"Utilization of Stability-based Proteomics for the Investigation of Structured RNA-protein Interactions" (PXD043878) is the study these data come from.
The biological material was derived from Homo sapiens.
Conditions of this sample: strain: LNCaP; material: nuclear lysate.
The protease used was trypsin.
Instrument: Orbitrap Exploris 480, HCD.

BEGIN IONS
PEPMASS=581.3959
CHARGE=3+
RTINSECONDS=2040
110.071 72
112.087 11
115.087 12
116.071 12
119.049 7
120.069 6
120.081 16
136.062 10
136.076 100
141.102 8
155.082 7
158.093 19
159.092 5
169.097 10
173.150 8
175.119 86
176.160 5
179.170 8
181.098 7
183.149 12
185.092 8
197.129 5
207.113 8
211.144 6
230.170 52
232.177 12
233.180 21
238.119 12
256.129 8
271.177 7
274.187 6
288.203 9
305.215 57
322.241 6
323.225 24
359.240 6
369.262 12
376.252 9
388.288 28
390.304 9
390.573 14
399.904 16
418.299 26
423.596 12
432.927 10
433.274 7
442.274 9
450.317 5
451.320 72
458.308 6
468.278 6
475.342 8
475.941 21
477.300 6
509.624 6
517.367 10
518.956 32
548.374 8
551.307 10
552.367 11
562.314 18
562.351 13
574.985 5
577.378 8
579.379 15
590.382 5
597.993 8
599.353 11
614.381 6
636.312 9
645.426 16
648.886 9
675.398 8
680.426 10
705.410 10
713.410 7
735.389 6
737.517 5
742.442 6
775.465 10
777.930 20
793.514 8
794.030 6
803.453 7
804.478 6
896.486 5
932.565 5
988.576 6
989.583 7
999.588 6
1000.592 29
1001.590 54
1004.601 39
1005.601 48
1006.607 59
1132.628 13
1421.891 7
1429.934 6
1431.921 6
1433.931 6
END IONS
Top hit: (tmtpro)-K(tmtpro)VLIQTK(tmtpro)
Probability correct: 0.90
Modifications: a TMTpro tag on the N-terminus, a TMTpro tag on K1 and a TMTpro tag on K7 | Formula: C62[13C]21H147N13[15N]6O19 | Calculated monoisotopic mass: 1741.1647 Da | Error: +0.7 ppm | Share of listed intensity explained: 12% | Bonds covered: 5 of 6 | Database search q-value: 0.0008 | Taxon: Homo sapiens | Measured neutral mass: 1741.166 Da
Ion assignments: {"451.32": "y1", "552.37": "y2", "680.43": "y3", "793.51": "y4", "737.52": "b1", "369.26": "b1²⁺", "475.34": "b3²⁺", "305.22": "tag ion"}